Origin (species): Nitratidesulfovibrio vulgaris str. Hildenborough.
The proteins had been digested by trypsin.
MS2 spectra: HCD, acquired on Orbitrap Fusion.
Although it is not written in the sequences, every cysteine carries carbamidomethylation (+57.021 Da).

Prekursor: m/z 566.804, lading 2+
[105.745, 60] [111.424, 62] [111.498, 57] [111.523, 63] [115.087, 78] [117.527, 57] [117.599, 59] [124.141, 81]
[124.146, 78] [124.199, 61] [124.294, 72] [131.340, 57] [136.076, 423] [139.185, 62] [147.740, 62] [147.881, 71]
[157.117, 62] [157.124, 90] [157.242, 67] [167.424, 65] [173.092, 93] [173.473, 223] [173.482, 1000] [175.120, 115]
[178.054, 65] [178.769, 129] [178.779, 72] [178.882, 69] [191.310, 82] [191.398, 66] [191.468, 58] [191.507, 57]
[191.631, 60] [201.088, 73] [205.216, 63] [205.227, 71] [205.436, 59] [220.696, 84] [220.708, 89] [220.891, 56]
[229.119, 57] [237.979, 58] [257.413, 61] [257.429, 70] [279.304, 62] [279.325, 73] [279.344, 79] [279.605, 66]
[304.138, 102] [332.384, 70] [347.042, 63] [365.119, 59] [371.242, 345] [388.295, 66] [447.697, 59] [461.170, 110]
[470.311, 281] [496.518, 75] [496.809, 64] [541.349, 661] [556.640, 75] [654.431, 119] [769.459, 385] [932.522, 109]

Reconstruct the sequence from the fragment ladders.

For the precursor at m/z 566.804 in charge state 2+, the neutral mass is 1131.593 Da.

The y ions, taken from the C-terminus, build up from water plus a proton (19.018):
y1 175.120: +156.102 = R
y3 371.242: +196.122 = a gap consistent with P + V
y4 470.311: +99.069 = V
y5 541.349: +71.038 = A
y6 654.431: +113.082 = L/I
y7 769.459: +115.028 = D
y8 932.522: +163.063 = Y
From the last y ion to the intact peptide (MH+): 200.08 = a gap consistent with A + E

That gives [200.08]YDLAV[196.122]R; these steps do not settle the rest. Read L as L or I.

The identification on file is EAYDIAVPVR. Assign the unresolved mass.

200.08 Da is EA, whose residues add up to 200.080.
196.122 Da is PV, whose residues add up to 196.121.
Peptide mass: 1131.592 Da (calculated).

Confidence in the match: confident, 99%
Peaks accounted for: 136.076 = imm. Y | 173.092 = a2 | 175.120 = y1 | 201.088 = b2 | 371.242 = y3 | 461.170 = b4-H2O | 470.311 = y4 | 541.349 = y5 | 654.431 = y6 | 769.459 = y7 | 932.522 = y8